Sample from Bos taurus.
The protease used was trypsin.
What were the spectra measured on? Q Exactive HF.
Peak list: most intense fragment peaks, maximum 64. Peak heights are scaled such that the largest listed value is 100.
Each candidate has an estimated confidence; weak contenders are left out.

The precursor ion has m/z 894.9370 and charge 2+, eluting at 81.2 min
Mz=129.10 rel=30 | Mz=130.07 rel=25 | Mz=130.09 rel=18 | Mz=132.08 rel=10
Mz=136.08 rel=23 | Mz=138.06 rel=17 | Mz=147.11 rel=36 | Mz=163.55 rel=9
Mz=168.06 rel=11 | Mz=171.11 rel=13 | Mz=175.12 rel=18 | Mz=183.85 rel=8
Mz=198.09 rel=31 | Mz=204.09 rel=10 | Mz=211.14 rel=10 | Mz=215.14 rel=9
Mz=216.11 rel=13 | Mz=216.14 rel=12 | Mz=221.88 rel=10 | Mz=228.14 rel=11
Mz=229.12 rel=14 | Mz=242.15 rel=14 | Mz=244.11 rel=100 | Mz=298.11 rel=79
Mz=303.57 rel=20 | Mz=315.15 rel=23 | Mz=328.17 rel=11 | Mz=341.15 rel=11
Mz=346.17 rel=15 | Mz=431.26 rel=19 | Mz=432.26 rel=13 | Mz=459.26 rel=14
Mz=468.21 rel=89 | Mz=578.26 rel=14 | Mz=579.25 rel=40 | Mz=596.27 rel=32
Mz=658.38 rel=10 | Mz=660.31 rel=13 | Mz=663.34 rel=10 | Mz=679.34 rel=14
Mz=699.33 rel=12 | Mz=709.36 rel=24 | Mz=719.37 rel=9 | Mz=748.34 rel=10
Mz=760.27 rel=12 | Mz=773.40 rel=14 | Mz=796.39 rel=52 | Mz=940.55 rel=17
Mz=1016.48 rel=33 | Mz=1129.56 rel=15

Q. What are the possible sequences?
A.
  GWAPTFIGYSLQGLC(triox)K | 0.90

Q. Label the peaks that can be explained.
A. 129.10 is y1-H2O, 130.09 is y1-NH3, 136.08 is imm. Y, 147.11 is y1, 171.11 is internal IG, 216.11 is a2, 242.15 is internal LQ, 244.11 is b2, 298.11 is y2, 315.15 is b3, 346.17 is internal PTF, 459.26 is internal PTFI, 468.21 is y4, 579.25 is y5-NH3, 596.27 is y5, 660.31 is b6, 709.36 is y6, 773.40 is b7, 796.39 is y7, 1016.48 is y9, 1129.56 is y10

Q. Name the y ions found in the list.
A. y1, y2, y4, y5, y6, y7, y9 and y10.